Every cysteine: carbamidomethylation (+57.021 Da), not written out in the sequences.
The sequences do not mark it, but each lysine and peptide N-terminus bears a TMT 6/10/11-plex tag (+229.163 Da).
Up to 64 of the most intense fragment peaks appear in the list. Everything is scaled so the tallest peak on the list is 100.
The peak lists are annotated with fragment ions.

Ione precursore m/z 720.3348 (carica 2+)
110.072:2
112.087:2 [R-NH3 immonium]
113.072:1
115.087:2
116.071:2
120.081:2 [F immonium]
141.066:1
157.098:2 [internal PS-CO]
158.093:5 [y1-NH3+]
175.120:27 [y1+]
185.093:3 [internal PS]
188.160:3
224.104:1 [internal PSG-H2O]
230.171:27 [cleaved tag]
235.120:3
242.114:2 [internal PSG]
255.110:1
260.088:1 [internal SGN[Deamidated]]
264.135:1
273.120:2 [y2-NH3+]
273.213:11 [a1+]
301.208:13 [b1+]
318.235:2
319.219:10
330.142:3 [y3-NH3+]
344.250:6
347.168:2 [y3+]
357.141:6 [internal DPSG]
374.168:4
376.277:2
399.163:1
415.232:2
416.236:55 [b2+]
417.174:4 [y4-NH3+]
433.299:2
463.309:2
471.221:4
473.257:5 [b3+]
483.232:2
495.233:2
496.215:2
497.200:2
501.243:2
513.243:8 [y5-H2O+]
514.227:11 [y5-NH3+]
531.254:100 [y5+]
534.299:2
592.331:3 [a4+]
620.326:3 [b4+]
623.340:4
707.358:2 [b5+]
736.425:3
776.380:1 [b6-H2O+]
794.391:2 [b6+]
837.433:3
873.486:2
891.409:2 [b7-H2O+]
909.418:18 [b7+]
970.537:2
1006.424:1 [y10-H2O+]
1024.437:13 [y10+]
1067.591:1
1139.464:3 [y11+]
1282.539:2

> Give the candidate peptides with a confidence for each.
AN[Deamidated]GFSSDPSGN[Deamidated]R
Confidence: 0.99